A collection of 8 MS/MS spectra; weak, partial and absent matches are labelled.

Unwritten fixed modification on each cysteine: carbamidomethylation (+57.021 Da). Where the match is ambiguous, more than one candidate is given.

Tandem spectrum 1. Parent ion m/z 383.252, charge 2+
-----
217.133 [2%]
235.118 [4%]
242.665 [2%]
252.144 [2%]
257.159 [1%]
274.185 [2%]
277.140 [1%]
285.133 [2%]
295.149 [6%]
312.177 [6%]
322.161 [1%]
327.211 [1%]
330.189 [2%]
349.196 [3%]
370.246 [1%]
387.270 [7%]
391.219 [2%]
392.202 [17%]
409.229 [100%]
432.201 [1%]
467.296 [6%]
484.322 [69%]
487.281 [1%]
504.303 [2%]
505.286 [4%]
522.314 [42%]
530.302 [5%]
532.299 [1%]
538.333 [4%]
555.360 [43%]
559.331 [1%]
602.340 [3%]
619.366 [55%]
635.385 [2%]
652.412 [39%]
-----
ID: unassigned

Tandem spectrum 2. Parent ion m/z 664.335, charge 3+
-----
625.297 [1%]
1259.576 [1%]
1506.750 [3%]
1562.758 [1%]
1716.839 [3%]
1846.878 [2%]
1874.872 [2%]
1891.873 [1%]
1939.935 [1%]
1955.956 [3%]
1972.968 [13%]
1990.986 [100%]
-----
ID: no confident match

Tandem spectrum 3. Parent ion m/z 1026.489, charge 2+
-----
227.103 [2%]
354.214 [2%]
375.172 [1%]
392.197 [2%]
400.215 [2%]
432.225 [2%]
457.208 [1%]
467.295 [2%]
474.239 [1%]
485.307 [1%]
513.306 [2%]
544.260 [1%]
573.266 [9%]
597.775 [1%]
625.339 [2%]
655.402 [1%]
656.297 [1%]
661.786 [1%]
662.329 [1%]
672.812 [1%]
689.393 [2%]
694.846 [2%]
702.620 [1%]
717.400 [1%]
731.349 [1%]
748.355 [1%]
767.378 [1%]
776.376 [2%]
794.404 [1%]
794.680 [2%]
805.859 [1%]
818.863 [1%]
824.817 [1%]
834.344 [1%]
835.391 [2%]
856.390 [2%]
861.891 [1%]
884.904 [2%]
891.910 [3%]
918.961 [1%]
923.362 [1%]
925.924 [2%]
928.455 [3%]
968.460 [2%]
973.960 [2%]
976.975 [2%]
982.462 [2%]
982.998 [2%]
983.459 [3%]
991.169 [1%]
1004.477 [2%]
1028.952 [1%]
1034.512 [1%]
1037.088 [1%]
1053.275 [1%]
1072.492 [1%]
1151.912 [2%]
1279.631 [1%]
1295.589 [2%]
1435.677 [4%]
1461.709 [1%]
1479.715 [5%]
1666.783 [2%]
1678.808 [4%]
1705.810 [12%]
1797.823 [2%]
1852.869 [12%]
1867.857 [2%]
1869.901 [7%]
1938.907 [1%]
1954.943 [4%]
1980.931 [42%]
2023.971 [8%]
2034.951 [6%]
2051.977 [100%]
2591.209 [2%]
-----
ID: unidentified

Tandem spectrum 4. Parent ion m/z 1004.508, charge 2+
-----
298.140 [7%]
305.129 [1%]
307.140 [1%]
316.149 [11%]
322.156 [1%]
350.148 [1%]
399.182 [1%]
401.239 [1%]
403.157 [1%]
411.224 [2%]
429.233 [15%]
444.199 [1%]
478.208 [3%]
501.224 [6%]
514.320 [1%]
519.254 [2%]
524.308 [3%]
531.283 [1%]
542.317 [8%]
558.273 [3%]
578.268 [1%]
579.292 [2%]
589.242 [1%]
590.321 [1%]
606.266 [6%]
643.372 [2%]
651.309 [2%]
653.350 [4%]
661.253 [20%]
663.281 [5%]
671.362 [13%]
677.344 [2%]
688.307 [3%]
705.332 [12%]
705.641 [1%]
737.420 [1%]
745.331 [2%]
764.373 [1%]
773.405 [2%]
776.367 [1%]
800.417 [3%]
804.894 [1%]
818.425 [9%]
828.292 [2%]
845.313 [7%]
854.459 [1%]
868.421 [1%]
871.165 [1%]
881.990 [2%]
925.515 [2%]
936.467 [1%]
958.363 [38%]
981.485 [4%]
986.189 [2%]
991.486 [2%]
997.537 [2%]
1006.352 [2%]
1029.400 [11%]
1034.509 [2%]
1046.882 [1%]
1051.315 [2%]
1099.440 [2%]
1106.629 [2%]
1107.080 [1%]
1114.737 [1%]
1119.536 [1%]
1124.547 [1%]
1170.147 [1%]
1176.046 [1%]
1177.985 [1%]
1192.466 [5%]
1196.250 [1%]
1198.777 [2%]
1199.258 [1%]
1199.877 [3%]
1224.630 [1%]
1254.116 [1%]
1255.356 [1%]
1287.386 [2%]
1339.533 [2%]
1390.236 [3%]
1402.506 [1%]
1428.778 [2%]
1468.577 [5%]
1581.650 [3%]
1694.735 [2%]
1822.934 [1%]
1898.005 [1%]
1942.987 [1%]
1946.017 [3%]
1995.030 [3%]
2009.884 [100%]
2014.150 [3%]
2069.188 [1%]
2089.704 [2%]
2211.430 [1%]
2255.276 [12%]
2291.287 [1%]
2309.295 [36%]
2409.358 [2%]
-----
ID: not identified

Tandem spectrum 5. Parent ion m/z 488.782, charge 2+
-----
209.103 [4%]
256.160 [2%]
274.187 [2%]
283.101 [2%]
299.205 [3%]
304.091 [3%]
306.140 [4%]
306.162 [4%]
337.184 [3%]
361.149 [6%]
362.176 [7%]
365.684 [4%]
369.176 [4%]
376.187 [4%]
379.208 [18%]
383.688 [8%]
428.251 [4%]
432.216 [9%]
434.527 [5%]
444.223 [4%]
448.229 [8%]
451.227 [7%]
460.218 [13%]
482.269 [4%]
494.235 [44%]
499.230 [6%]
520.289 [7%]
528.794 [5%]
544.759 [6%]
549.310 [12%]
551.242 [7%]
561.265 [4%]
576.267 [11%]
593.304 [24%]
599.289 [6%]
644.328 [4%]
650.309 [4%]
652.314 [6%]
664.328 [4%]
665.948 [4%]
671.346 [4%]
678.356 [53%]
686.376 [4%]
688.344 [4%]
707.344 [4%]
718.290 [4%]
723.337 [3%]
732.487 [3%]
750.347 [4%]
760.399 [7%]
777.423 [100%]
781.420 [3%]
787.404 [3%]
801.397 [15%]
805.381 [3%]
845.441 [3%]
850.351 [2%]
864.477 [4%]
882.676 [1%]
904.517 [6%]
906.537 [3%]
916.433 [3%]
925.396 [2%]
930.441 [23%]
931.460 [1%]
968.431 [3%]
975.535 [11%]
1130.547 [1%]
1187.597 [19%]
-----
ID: AKVEFNIR
Conf.: less likely
Assigned peaks: b3+ (299.205), internal VEF (376.187), b4+ (428.251), y4+ (549.310), b6-H2O+ (671.346), y5+ (678.356), y6-NH3+ (760.399), y6+ (777.423)

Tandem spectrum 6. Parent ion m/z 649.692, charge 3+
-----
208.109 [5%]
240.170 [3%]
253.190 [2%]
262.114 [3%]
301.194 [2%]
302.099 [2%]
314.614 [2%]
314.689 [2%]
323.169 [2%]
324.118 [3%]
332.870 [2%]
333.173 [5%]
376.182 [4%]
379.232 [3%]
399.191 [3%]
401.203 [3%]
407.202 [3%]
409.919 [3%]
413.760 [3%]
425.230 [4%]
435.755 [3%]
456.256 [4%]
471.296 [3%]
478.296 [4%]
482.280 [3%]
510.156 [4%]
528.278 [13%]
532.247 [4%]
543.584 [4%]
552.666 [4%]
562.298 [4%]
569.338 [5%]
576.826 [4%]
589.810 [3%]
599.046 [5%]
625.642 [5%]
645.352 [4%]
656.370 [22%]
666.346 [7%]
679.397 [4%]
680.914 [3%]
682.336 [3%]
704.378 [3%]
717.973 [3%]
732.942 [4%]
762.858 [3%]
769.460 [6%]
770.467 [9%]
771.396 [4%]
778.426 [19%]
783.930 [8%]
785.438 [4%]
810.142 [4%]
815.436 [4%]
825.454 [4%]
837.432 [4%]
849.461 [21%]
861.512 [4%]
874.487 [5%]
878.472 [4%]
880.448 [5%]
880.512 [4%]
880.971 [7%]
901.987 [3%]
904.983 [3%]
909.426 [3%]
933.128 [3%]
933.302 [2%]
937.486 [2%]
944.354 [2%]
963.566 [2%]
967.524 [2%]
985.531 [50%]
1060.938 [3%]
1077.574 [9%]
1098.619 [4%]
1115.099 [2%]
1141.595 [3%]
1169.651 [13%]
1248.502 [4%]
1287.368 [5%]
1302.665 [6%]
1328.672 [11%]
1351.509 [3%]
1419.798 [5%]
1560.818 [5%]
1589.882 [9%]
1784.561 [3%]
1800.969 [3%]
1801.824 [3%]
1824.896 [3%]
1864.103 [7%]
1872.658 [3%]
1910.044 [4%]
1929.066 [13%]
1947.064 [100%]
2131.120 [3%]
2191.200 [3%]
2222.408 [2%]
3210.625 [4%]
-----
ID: none found

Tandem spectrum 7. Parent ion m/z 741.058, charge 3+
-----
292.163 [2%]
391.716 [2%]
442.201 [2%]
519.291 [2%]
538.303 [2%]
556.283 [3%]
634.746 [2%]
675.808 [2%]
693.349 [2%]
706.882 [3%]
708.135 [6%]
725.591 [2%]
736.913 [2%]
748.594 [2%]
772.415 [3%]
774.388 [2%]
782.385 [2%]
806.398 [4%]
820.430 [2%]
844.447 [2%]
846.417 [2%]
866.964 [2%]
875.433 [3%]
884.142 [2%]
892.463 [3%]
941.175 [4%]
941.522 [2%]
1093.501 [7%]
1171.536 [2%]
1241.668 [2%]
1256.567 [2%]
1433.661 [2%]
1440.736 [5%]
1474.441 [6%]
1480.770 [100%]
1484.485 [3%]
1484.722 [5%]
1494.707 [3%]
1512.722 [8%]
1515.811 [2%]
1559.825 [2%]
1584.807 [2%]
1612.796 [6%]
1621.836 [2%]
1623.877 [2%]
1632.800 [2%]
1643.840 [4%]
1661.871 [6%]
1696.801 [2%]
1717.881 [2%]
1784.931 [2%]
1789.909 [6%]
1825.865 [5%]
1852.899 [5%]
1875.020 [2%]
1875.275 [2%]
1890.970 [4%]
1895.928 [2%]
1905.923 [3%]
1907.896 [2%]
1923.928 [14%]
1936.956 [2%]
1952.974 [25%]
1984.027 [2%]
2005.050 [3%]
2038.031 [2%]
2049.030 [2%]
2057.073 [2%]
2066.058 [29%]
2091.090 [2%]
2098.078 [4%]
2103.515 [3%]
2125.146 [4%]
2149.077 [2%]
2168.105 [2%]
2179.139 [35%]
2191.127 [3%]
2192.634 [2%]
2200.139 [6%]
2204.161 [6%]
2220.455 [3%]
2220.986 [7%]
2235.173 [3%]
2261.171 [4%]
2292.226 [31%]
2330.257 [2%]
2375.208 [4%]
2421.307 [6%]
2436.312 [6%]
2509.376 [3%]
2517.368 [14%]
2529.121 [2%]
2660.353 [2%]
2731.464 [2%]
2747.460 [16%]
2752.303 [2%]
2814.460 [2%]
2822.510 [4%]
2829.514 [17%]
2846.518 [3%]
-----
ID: unknown

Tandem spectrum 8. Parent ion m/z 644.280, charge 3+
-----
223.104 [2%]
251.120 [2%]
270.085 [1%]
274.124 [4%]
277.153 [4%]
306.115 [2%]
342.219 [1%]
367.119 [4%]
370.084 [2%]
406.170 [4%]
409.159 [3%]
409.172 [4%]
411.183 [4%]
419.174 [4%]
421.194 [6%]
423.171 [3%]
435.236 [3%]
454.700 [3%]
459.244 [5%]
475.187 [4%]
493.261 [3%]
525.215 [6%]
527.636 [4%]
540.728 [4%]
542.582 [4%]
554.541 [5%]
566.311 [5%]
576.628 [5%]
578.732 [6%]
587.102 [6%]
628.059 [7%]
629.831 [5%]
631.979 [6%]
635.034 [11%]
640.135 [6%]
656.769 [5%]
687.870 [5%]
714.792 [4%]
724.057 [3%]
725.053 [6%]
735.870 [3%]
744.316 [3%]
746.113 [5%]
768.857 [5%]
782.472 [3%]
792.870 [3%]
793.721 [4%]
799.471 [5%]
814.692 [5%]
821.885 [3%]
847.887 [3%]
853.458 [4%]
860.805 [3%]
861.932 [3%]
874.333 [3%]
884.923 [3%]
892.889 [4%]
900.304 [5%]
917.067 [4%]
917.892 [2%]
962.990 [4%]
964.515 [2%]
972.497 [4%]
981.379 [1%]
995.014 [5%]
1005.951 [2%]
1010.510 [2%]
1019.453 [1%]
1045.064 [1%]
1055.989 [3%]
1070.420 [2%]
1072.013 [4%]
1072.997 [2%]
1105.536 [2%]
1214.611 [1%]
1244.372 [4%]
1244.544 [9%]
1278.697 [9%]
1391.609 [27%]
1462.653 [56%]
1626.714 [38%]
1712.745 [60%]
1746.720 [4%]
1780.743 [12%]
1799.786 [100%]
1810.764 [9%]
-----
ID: unassigned

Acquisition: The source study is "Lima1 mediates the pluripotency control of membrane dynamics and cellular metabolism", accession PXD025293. The sample originates from Mus musculus. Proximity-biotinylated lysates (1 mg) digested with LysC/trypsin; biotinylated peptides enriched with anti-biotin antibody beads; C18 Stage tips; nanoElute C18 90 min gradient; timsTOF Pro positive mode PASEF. Enzyme used for proteolysis: trypsin. For these measurements the instrument was timsTOF Pro. Fragment peaks have been charge-reduced to 1+ wherever their charge could be determined.